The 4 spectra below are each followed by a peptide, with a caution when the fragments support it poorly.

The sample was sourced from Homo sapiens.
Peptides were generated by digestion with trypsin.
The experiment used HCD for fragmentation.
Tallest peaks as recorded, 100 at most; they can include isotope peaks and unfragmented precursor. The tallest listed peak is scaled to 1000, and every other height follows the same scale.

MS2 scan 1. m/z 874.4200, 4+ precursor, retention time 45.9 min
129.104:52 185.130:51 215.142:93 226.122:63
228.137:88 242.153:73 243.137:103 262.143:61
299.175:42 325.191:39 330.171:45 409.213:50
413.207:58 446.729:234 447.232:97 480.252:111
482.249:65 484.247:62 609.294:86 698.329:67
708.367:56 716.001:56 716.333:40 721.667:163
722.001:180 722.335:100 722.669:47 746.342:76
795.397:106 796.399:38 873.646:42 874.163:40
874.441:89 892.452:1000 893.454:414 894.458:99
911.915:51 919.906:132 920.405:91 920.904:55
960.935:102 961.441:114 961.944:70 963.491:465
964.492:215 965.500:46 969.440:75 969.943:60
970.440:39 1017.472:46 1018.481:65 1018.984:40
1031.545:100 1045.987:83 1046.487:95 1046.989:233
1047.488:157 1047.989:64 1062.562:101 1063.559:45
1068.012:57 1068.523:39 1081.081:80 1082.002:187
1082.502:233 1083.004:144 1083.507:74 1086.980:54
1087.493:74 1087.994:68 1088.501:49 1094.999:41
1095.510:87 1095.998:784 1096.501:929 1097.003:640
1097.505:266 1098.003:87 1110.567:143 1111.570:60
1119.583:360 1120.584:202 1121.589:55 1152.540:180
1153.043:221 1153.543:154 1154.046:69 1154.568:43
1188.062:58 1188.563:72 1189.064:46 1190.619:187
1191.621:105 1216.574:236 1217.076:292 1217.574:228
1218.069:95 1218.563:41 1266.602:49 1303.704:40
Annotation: 262.143 y2, 409.213 y3, 480.252 y4, 609.294 y5, 708.367 y6, 795.397 y7, 892.452 y8, 446.729 y8++, 963.491 y9, 482.249 y9++, 1062.562 y10, 1119.583 y11, 1190.619 y12, 1303.704 y13, 243.137 b2, 330.171 b3, 1110.567 b10, 911.915 b17++, 1018.481 b19++, 1046.989 b20++, 698.329 b20+++, 129.104 y1-H2O, 215.142 a2, 874.441 prec++++, 185.130 int(IA), 228.137 int(AGV), 242.153 int(IAG), 299.175 int(AGVA), 325.191 int(GVAP), 413.207 int(PSVE), 447.232 int(VEAF), 484.247 int(PSVEA), 796.399 y7 13C, 893.454 y8 13C, 894.458 y8 13C2, 964.492 y9 13C, 965.500 y9 13C2, 1018.984 b19++ 13C, 1047.488 b20++ 13C, 1047.989 b20++ 13C2, 1063.559 y10 13C, 1111.570 b10 13C, 1120.584 y11 13C, 1121.589 y11 13C2, 1191.621 y12 13C
What it could be:
#1 LESLSAESHRPPGN(deam)C(cam)GEVNGVIAGVAPSVEAFDK [likely, 75%]
#2 LESLSAESHRPPGNC(cam)GEVN(deam)GVIAGVAPSVEAFDK [unlikely, 15%]
Localization is not certain.

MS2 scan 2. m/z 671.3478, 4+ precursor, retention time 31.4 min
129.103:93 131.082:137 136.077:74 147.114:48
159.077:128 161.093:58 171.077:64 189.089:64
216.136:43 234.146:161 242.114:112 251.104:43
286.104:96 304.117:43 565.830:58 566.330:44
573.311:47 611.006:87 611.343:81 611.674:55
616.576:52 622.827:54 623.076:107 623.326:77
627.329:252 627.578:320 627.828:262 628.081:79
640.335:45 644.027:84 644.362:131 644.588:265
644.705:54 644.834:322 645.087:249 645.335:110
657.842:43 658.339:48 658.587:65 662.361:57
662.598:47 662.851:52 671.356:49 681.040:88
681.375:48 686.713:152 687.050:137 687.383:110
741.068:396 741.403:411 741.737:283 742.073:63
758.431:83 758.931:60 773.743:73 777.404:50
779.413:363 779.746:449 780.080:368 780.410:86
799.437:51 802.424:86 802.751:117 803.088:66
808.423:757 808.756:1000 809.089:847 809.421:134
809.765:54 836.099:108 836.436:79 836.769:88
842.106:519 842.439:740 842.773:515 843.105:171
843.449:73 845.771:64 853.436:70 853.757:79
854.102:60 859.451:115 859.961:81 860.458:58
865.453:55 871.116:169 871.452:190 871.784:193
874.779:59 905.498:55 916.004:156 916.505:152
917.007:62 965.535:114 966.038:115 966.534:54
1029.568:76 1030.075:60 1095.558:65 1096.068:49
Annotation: 147.114 y1, 234.146 y2, 777.404 y7, 905.498 y8, 565.830 y10++, 758.431 y13++, 573.311 y15+++, 916.004 y16++, 611.006 y16+++, 965.535 y17++, 644.027 y17+++, 1029.568 y18++, 686.713 y18+++, 741.068 y19+++, 779.413 y20+++, 808.423 y21+++, 842.106 y22+++, 871.116 y23+++, 159.077 b2, 129.103 y1-H2O, 216.136 y2-H2O, 644.362 y6-H2O, 242.114 b3-H2O, 131.082 a2, 161.093 int(ST-CO), 171.077 int(ST-H2O), 189.089 int(ST), 286.104 int(TSD-H2O), 304.117 int(TSD), 136.077 imm Y, 566.330 y10++ 13C, 611.343 y16+++ 13C, 611.674 y16+++ 13C2, 687.050 y18+++ 13C, 687.383 y18+++ 13C2, 741.403 y19+++ 13C, 741.737 y19+++ 13C2, 742.073 y19+++ 13C3, 758.931 y13++ 13C, 779.746 y20+++ 13C, 780.080 y20+++ 13C2, 780.410 y20+++ 13C3, 808.756 y21+++ 13C, 809.089 y21+++ 13C2, 809.421 y21+++ 13C3, 842.439 y22+++ 13C, 842.773 y22+++ 13C2, 843.105 y22+++ 13C3, 871.452 y23+++ 13C, 871.784 y23+++ 13C2, 916.505 y16++ 13C, 917.007 y16++ 13C2, 966.038 y17++ 13C, 966.534 y17++ 13C2, 1030.075 y18++ 13C
What it could be:
#1 ASTSDYQVISDRQTPKKDESLVSK [confident, 99%]
Chemical formula: C113H188N32O43; Cleavages seen: 15 of 23; Residues whose order the peaks leave open: S10-D11, R12-T14, P15-K16, D18-V22

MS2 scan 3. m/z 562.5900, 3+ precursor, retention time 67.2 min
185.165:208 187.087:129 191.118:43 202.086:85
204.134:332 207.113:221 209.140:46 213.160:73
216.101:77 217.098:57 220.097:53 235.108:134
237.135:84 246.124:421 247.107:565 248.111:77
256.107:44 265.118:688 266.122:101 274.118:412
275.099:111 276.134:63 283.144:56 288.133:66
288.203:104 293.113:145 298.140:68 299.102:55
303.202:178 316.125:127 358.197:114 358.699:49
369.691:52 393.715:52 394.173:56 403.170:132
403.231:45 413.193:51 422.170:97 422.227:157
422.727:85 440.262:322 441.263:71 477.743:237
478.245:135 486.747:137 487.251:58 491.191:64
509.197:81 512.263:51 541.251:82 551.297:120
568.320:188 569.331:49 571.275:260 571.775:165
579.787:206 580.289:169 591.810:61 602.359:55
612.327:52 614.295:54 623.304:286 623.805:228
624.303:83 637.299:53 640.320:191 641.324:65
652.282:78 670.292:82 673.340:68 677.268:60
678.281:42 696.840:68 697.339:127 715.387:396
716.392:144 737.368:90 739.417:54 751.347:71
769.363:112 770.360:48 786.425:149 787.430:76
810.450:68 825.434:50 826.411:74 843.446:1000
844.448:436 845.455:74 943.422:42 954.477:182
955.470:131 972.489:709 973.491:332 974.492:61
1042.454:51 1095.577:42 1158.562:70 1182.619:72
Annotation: 204.134 y2, 303.202 y3, 440.262 y4, 568.320 y5, 715.387 y6, 358.197 y6++, 786.425 y7, 393.715 y7++, 843.446 y8, 422.227 y8++, 972.489 y9, 486.747 y9++, 1158.562 y10, 579.787 y10++, 623.304 y11++, 696.840 y12++, 293.113 b2, 551.297 y5-NH3, 954.477 y9-H2O, 477.743 y9-H2O++, 571.275 y10-NH3++, 614.295 y11-H2O++, 769.363 y13-H2O++, 422.170 b3-H2O, 265.118 a2, 207.113 int(FS-CO), 209.140 int(HV-CO), 217.098 int(FS-H2O), 235.108 int(FS), 237.135 int(HV), 246.124 int(SW-CO), 256.107 int(SW-H2O), 274.118 int(SW), 276.134 int(FQ), 413.193 int(FQH), 512.263 int(FQHV), 266.122 a2 13C, 358.699 y6++ 13C, 422.727 y8++ 13C, 441.263 y4 13C, 478.245 y9-H2O++ 13C, 487.251 y9++ 13C, 571.775 y10-NH3++ 13C, 580.289 y10++ 13C, 623.805 y11++ 13C, 624.303 y11++ 13C2, 697.339 y12++ 13C, 716.392 y6 13C, 787.430 y7 13C, 844.448 y8 13C, 845.455 y8 13C2, 973.491 y9 13C, 974.492 y9 13C2
What it could be:
#1 EYFSWEGAFQHVGK picked at isotope +1 [probable, 90%]
Chemical formula: C80H105N19O22; Cleavages seen: 11 of 13; Residues whose order the peaks leave open: E1-Y2, G13-K14

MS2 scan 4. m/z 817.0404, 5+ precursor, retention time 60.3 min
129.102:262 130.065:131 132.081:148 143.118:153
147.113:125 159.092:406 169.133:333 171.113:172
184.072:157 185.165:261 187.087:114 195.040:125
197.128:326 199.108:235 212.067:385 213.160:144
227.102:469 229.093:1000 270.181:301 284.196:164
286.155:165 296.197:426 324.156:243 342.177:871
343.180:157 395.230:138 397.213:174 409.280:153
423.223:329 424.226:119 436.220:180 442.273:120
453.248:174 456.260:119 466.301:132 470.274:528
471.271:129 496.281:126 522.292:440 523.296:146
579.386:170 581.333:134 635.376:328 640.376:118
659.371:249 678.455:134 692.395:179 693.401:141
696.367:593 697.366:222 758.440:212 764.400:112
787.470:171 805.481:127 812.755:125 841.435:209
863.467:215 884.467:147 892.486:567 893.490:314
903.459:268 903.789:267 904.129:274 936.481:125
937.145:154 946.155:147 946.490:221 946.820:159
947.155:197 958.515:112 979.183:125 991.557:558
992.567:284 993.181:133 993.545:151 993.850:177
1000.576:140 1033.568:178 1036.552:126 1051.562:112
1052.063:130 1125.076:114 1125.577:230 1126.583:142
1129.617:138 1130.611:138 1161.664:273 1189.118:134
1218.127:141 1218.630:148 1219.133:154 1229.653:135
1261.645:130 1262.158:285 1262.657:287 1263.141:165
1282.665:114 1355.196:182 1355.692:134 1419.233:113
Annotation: 147.113 y1, 659.371 y6, 758.440 y7, 1000.576 y9, 1129.617 y10, 1051.562 y18++, 1125.076 y19++, 1218.127 y21++, 1261.645 y22++, 841.435 y22+++, 903.459 y23+++, 936.481 y24+++, 993.181 y26+++, 470.274 b4, 696.367 b6, 397.213 b7++, 892.486 b8, 991.557 b9, 496.281 b9++, 1161.664 b11, 581.333 b11++, 129.102 y1-H2O, 286.155 y5-NH3++, 1229.653 y22-CH4SO++, 453.248 b4-NH3, 270.181 int(VIG), 284.196 int(IGI), 296.197 int(PVV), 324.156 int(PEP), 342.177 int(NNI), 409.280 int(PVVI), 423.223 int(PEPV), 456.260 int(GIVW), 466.301 int(PVVIG), 522.292 int(PEPVV), 579.386 int(PVVIGI), 635.376 int(PEPVVI), 159.092 imm W, 343.180 int(NNI) 13C, 424.226 int(PEPV) 13C, 523.296 int(PEPVV) 13C, 697.366 b6 13C, 893.490 b8 13C, 903.789 y23+++ 13C, 904.129 y23+++ 13C2, 992.567 b9 13C, 1052.063 y18++ 13C, 1125.577 y19++ 13C, 1130.611 y10 13C, 1218.630 y21++ 13C, 1219.133 y21++ 13C2
What it could be:
#1 KNNIPEPVVIGIVWSSVM(ox)STVEWNKKEELVAEQAIK [confident, 99%]
Chemical formula: C184H298N46O56S; Cleavages seen: 18 of 35; Residues whose order the peaks leave open: K1-I4, P5-E6, S16-V17, S19-K26, E28-L29, A31-I35